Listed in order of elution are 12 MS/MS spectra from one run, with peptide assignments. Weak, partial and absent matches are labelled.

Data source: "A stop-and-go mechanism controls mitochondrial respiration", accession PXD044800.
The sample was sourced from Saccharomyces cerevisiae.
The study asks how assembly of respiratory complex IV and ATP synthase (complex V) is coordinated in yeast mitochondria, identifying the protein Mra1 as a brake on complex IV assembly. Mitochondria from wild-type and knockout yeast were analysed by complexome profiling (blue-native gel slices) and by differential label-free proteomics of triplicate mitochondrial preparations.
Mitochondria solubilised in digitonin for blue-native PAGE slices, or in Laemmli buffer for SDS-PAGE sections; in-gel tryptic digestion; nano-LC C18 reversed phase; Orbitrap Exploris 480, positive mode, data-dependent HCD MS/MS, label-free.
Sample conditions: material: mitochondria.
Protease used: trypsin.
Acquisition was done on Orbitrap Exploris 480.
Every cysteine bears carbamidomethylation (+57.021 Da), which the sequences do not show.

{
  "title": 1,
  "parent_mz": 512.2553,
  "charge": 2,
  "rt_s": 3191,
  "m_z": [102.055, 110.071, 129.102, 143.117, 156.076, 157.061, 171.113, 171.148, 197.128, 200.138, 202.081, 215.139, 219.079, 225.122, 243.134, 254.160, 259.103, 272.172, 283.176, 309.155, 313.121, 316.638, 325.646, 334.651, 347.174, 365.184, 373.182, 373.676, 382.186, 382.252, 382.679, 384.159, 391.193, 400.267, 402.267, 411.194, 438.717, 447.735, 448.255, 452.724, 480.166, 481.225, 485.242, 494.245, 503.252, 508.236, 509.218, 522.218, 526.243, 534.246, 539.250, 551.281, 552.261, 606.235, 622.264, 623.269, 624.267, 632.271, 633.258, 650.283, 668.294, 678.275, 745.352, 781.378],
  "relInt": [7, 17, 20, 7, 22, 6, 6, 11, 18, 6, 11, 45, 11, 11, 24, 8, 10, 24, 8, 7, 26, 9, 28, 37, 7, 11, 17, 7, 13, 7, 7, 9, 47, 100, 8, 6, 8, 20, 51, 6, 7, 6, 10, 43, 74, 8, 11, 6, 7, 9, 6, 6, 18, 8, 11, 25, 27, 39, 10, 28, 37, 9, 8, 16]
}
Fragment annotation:
- y3 +PRK, 400.267
- y4 +D[+23.9581], 539.250
- y5 +E, 668.294
- y5^2, 334.651
- y6 +I, 781.378
- y6^2, 391.193
- y7^2 +L, 447.735
- b2 +EL, 243.134
- y1-H2O, 129.102
- y5-H2O, 650.283
- y5-H2O^2, 325.646
- y6-H2O^2, 382.186
- y6-NH3^2, 382.679
- b2-H2O, 225.122
- b5-H2O, 606.235
- a1, 102.055
- a2, 215.139
- prec-H2O^2, 503.252
- internal PR, 254.160
Candidate: ELIEDPRK, carrying an aluminium ion in place of three protons (+23.958 Da) at an undetermined site, 90%

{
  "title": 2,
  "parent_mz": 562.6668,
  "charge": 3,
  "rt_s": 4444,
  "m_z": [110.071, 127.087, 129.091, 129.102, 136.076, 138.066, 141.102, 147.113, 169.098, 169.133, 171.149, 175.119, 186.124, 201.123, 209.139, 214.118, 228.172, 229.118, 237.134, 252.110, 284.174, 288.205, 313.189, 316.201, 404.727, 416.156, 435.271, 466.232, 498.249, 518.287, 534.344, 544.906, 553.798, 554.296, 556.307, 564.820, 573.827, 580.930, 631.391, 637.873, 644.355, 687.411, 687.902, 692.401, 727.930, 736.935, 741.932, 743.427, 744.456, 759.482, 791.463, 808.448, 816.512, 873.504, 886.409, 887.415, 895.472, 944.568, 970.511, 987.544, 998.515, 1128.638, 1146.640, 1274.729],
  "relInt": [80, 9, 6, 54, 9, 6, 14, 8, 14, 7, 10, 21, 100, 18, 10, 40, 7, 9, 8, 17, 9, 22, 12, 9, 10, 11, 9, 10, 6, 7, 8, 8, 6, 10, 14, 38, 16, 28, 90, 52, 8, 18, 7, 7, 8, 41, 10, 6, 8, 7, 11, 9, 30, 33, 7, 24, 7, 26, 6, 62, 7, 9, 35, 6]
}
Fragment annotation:
- y1 +R, 175.119
- y2 +I, 288.205
- y3 +F, 435.271
- y4 +V, 534.344
- y5 +P, 631.391
- y5^2, 316.201
- y6 +K, 759.482
- y7 +G, 816.512
- y8 +Q, 944.568
- y9 +W[+15.9949], 1146.640
- y9^2, 573.827
- y10 +K, 1274.729
- y10^2, 637.873
- y11^2 +V, 687.411
- y12^2 +V, 736.935
- b2 +NV, 214.118
- b3 +V, 313.189
- a2, 186.124
- internal VK, 228.172
Candidate: NVVVKW[+15.9949]QGKPVFIR, 90%

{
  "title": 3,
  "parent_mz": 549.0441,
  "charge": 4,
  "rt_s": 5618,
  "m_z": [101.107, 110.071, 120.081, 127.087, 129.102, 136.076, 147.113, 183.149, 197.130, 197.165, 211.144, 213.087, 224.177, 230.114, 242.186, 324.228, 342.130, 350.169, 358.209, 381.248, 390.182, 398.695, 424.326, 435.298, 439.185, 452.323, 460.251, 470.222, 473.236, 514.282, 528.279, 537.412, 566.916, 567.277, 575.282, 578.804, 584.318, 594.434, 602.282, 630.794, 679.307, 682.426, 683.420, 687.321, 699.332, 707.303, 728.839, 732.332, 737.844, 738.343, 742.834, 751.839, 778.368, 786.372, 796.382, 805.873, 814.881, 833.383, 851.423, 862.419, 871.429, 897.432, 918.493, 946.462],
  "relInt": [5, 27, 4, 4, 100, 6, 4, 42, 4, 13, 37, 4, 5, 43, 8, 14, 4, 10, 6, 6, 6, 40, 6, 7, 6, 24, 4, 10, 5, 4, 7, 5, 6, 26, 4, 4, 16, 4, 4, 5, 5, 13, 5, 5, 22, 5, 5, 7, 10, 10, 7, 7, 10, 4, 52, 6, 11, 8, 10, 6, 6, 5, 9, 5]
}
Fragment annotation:
- y2 +PN, 230.114
- y3 +K, 358.209
- y4 +D, 473.236
- y5 +E, 602.282
- y6 +P, 699.332
- y6^2, 350.169
- y7 +P, 796.382
- y7^2, 398.695
- y8 +T, 897.432
- y12^2, 687.321
- y13^2 +T, 737.844
- y14^2 +P, 786.372
- y15^2 +G, 814.881
- y16^2 +L, 871.429
- b2 +KI, 242.186
- b4 +PL, 452.323
- y2-NH3, 213.087
- y7-H2O, 778.368
- y7-NH3^2, 390.182
- y13-H2O^2, 728.839
- y15-H2O^2, 805.873
- y16-H2O^2, 862.419
- b2-H2O, 224.177
- b4-NH3, 435.298
- a1, 101.107
- a4, 424.326
- internal IP-CO, 183.149
- internal IP, 211.144
- internal IPL, 324.228
- internal PED, 342.130
- internal PLLG, 381.248
- internal PPED, 439.185
- internal PEDK, 470.222
- internal PPEDK, 567.277
- imm(H), 110.071
- y13^2+i, 738.343
Candidate: KIPLLGPTLED[-18.0106]HTPPEDKPN, 50%; alternatively KIPLLGPTLE[-18.0106]DHTPPEDKPN, 30%
These differ only in where the modification sits.

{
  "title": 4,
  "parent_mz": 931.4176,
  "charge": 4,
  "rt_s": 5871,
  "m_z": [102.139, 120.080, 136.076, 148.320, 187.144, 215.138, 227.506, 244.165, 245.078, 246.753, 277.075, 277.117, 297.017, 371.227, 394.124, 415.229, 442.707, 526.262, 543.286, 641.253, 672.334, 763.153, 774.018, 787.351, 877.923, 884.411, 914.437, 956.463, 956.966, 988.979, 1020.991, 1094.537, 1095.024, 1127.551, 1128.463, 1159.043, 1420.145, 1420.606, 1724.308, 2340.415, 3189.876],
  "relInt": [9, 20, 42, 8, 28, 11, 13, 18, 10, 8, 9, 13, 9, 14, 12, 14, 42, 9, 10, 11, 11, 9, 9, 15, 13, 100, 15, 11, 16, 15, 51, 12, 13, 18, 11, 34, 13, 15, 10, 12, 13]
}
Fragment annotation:
- y2 +PK, 244.165
- y4 +GN, 415.229
- y5 +Q, 543.286
- y6 +E, 672.334
- y7 +D, 787.351
- y8 +P, 884.411
- y8^2, 442.707
- y10 +DE, 1128.463
- b2 +TL, 215.138
- b4 +VG, 371.227
- b17^2, 956.463
- b18^2 +E, 1020.991
- b19^2 +F, 1094.537
- b20^2 +E, 1159.043
- b24^2, 1420.145
- y5-NH3, 526.262
- a2, 187.144
- internal DE, 245.078
- internal EF, 277.117
- internal YDD, 394.124
- internal PDEQGN, 641.253
- imm(F), 120.080
- imm(Y), 136.076
- b17^2+i, 956.966
Candidate: TLVGVSHTNE[+14.0157]E[+14.0157]VRNM[+15.9949]AEEFEYDDEPDEQGNPK, 5%; alternatively TLVGVSHTNE[+14.0157]EVRNM[+15.9949]AE[+14.0157]EFEYDDEPDEQGNPK, 5%; alternatively TLVGVSHTNEE[+14.0157]VRNM[+15.9949]AE[+14.0157]EFEYDDEPDEQGNPK, 5%; alternatively TLVGVSHTNEEVRNM[+15.9949]AE[+14.0157]E[+14.0157]FEYDDEPDEQGNPK, 5%
These differ only in where the modification sits.

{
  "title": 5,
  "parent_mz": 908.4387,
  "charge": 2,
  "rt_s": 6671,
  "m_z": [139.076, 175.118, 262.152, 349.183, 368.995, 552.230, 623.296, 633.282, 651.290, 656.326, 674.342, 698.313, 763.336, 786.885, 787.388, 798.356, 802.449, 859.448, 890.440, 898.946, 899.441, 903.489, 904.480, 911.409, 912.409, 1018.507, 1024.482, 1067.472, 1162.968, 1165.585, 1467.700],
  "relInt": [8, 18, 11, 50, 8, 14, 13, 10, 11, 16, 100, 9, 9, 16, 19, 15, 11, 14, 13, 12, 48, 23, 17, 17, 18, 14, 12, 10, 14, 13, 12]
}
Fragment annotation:
- y1 +R, 175.118
- y2 +S, 262.152
- y3 +S, 349.183
- y6 +PLD, 674.342
- y7 +K, 802.449
- y8 +T, 903.489
- y9 +D, 1018.507
- y10 +F, 1165.585
- b5, 552.230
- b6 +V, 651.290
- b7 +F, 798.356
- b13, 1467.700
- y6-H2O, 656.326
- b6-H2O, 633.282
- a6, 623.296
- prec-H2O^2, 899.441
Candidate: LEGIDVFDTKPLDSSR with an aluminium ion in place of three protons (+23.958 Da) (unlocalised), 90%

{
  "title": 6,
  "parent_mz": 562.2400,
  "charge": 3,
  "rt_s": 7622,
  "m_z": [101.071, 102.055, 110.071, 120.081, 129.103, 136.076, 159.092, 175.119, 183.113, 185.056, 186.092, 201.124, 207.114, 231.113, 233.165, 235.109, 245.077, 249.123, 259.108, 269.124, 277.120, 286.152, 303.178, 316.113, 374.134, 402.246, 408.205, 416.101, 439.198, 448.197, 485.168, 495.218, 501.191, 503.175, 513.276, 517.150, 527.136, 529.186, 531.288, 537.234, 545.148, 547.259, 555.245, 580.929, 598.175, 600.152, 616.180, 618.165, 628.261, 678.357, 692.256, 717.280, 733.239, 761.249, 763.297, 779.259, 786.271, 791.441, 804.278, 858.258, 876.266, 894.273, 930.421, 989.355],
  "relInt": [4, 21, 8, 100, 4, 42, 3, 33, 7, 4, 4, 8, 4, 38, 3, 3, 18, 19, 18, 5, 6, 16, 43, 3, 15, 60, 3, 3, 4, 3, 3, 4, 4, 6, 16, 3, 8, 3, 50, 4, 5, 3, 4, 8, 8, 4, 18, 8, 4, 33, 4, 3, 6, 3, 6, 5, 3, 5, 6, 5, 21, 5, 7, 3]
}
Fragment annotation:
- y1 +R, 175.119
- y2 +Q, 303.178
- y3 +V, 402.246
- y4 +E, 531.288
- y5 +F, 678.357
- y6 +L, 791.441
- b2 +EF, 277.120
- b3 +D[+23.9581], 416.101
- b4 +E, 545.148
- b5 +A, 616.180
- b7 +YD, 894.273
- y2-NH3, 286.152
- y4-H2O, 513.276
- b2-H2O, 259.108
- b4-H2O, 527.136
- b5-H2O, 598.175
- b7-H2O, 876.266
- b8-H2O, 989.355
- a1, 102.055
- a2, 249.123
- a4, 517.150
- internal AY-CO, 207.114
- internal AY, 235.109
- imm(Q), 101.071
- imm(F), 120.081
- imm(Y), 136.076
Candidate: EFDEAYDLFEVQR with an aluminium ion in place of three protons (+23.958 Da); the site is not settled, 90%

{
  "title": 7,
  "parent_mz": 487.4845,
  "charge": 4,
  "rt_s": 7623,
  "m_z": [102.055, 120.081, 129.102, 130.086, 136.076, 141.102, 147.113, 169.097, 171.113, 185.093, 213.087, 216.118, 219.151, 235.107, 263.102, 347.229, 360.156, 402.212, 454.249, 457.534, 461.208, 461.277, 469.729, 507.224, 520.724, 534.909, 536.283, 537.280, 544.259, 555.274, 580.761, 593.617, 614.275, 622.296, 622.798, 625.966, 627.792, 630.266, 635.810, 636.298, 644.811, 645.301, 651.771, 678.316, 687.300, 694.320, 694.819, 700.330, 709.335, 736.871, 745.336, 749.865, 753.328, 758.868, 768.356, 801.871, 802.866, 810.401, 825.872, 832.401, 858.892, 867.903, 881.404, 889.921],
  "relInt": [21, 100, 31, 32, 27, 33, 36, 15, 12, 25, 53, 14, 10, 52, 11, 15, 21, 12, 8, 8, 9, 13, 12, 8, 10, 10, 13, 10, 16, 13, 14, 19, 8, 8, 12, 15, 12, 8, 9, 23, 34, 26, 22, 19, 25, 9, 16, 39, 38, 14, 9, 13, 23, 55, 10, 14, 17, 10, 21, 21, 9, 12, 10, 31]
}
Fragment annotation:
- y1 +K, 147.113
- y3 +TV, 347.229
- y4 +N, 461.277
- y12^2, 709.335
- y13^2 +V, 758.868
- y14^2 +F, 832.401
- y15^2 +D, 889.921
- y16^4 +P, 469.729
- b2 +AP, 169.097
- y1-H2O, 129.102
- y1-NH3, 130.086
- y12-H2O^2, 700.330
- y13-H2O^2, 749.865
- y15-NH3^2, 881.404
- a2, 141.102
- internal PDF, 360.156
- imm(F), 120.081
Candidate: APDFVESNTIFNLNTVK with a calcium ion in place of two protons (+37.947 Da); the site is not settled, 40%

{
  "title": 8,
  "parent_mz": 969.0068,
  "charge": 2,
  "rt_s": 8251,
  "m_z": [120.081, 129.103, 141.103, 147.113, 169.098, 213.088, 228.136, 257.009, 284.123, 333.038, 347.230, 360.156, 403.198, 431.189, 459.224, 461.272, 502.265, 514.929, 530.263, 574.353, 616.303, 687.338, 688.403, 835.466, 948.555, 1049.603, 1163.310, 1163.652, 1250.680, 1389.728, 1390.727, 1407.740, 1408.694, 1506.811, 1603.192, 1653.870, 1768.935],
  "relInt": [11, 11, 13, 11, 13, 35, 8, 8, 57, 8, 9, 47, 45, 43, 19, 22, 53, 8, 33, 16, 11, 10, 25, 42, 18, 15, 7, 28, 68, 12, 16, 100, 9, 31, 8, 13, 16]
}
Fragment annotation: -
Candidate: none found

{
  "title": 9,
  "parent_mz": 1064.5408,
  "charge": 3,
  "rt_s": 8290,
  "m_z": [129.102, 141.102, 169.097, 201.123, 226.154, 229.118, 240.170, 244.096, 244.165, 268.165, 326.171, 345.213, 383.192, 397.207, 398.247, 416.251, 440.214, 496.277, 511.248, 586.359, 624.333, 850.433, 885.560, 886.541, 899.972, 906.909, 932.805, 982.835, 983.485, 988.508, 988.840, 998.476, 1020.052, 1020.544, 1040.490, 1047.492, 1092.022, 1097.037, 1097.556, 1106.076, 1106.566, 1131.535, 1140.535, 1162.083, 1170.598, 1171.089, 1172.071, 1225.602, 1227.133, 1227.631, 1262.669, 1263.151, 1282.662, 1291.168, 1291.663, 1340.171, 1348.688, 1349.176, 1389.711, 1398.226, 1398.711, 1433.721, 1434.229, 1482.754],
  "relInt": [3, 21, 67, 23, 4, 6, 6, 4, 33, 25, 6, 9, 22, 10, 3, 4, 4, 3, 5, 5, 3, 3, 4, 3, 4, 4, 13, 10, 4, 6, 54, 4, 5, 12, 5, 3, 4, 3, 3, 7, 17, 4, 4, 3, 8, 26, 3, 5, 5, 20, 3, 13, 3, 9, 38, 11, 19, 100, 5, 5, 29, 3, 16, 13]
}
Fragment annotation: -
Candidate: no reliable match

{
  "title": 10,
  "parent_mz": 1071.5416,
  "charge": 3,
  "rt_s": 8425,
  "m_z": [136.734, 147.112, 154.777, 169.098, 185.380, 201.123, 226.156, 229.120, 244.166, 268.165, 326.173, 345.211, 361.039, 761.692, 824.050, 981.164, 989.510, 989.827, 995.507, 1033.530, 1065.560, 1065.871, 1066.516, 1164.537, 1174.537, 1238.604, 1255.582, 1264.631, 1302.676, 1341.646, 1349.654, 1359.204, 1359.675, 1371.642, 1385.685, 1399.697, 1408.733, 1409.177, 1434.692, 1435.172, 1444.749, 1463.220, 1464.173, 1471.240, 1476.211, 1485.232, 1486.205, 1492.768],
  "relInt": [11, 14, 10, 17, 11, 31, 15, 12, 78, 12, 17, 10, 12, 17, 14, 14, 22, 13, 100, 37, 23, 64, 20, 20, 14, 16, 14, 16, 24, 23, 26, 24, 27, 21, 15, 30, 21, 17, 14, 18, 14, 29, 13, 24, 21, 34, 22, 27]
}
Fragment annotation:
- y1 +K, 147.112
- y2 +P, 244.166
- y3 +T, 345.211
- y26^2, 1408.733
- y28^3 +PA, 995.507
- b2 +DI, 229.120
- b3 +P, 326.173
- b15, 1492.768
- b21^2, 1164.537
- b25^2, 1349.654
- b27^2 +VA, 1434.692
- b28^2 +T, 1485.232
- y2-H2O, 226.156
- y23-H2O^2, 1264.631
- y26-H2O^2, 1399.697
- b23-H2O^2, 1255.582
- b28-H2O^2, 1476.211
- a2, 201.123
- prec-NH3^3, 1065.871
- internal PA, 169.098
- internal PAV, 268.165
Candidate: DIPAVNGAIEGDQIVYRDYTDISVAVATPK + a sodium ion in place of a proton (+21.982 Da) (site open), 40%

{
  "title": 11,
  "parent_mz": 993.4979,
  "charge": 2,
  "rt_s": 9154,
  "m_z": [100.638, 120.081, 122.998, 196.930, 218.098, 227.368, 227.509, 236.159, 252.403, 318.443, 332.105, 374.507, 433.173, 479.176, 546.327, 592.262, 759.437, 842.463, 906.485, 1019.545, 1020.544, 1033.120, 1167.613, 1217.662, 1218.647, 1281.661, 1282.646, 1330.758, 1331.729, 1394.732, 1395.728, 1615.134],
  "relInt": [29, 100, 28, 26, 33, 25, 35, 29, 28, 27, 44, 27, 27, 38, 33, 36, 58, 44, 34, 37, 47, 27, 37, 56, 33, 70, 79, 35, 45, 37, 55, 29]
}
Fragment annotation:
- y6, 546.327
- y9 +GGV, 759.437
- y10 +M[+15.9949], 906.485
- y11 +L, 1019.545
- y13 +DF, 1281.661
- y14 +I, 1394.732
- b3 +ESN[+0.9840], 332.105
- b4 +F, 479.176
- b5 +L, 592.262
- imm(F), 120.081
- y11+i, 1020.544
- y14+i, 1395.728
Candidate: ESN[+0.9840]FLIDFLM[+15.9949]GGVSAAVAK, 85%

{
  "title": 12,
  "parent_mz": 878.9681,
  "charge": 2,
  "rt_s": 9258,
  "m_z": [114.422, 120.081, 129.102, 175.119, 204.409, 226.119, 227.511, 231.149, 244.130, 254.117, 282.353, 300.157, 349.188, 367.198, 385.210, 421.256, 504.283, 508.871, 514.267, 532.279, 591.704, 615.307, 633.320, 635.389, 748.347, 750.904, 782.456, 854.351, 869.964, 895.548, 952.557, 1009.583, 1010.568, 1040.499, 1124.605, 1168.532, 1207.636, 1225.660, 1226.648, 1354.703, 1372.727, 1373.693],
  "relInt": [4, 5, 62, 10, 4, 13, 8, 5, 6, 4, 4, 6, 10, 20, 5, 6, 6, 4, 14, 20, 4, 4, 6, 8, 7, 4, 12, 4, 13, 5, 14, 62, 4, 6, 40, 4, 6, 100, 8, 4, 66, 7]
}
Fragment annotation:
- y1 +R, 175.119
- y3 +FV, 421.256
- y5 +TL, 635.389
- y6 +F, 782.456
- y7 +L, 895.548
- y8 +G, 952.557
- y9 +G, 1009.583
- y10 +D, 1124.605
- y11 +T, 1225.660
- y12 +F, 1372.727
- y13^2 +K, 750.904
- b3 +[+27.9949]-LDK, 385.210
- b4 +F, 532.279
- b5 +T, 633.320
- b6 +D, 748.347
- y11-H2O, 1207.636
- y12-H2O, 1354.703
- b3-H2O, 367.198
- b4-H2O, 514.267
- b5-H2O, 615.307
- a4, 504.283
- prec-H2O^2, 869.964
- internal DK, 244.130
- imm(F), 120.081
Candidate: [+27.9949]-LDKFTDGGLFTLFVR, 85%